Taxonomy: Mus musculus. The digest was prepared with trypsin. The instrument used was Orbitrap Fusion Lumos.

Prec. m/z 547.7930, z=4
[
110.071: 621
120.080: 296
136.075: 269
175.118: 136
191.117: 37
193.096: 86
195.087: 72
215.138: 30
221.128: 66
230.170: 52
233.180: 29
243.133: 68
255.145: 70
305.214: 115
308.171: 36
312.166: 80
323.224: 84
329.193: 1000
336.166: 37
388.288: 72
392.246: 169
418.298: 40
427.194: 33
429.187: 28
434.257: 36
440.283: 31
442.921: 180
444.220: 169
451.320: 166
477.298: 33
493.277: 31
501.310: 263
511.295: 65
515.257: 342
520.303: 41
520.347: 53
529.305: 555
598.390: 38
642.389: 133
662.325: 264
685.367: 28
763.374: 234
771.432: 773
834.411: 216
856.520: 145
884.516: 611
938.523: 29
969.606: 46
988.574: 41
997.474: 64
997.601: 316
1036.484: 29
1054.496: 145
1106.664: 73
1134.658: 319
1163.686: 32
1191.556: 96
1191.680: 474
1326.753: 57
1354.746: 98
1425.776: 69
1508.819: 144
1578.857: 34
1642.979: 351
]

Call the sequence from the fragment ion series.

Neutral mass 2187.143 Da (precursor m/z 547.7930, 4+).

y series, C-terminal residue first, counted from water plus a proton (19.018):
y1 175.118: +156.100 = R
y3 329.193: +154.075 = a gap that fits G + P (order open)
y4 444.220: +115.027 = D
y5 515.257: +71.037 = A
y6 662.325: +147.068 = F
y7 763.374: +101.049 = T
y8 834.411: +71.037 = A
y9 997.474: +163.063 = Y
y10 1054.496: +57.022 = G
y11 1191.556: +137.060 = H
Between the last y ion and the whole peptide (MH+): 996.59 = a gap, not read here

Starting from a proton (1.007), the b series reads from the N-terminus:
b1 392.246: +391.239 = S with the terminal +304.21
b2 529.305: +137.059 = H
b3 642.389: +113.084 = L/I
b4 771.432: +129.043 = E
b5 884.516: +113.084 = L/I
b6 997.601: +113.085 = L/I
b7 1134.658: +137.057 = H
b8 1191.680: +57.022 = G
b9 1354.746: +163.066 = Y
b10 1425.776: +71.030 = A

These steps get as far as [TMTpro]-SHLELLHGYATFAD(154.075 Da)R, leaving the gaps open. L is written for L/I.

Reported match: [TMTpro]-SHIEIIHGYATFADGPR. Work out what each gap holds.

154.075: GP, 154.074 by calculation
Whole peptide: calculated 2187.140 Da, measured 2187.143.

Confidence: almost certain
Matched peaks: 110.07 = Imm-H, 120.08 = Imm-F, 136.08 = Imm-Y, 175.12 = y1, 195.09 = int. HG, 215.14 = int. IE-CO, 243.13 = int. IE, 255.15 = y2-NH3, 305.21 = whole tag, 308.17 = int. IHG, 312.17 = y3-NH3, 329.19 = y3, 392.25 = b1, 427.19 = y4-NH3, 429.19 = int. HGYA, 444.22 = y4, 493.28 = int. HIEI, 501.31 = a2, 511.30 = b2-H2O, 515.26 = y5, 529.31 = b2, 642.39 = b3, 662.33 = y6, 763.37 = y7, 771.43 = b4, 834.41 = y8, 856.52 = a5, 884.52 = b5, 969.61 = a6, 997.47 = y9, 997.60 = b6, 1036.48 = y10-H2O, 1054.50 = y10, 1106.66 = a7, 1134.66 = b7, 1163.69 = a8, 1191.56 = y11, 1191.68 = b8, 1326.75 = a9, 1354.75 = b9, 1425.78 = b10, 1508.82 = b11-H2O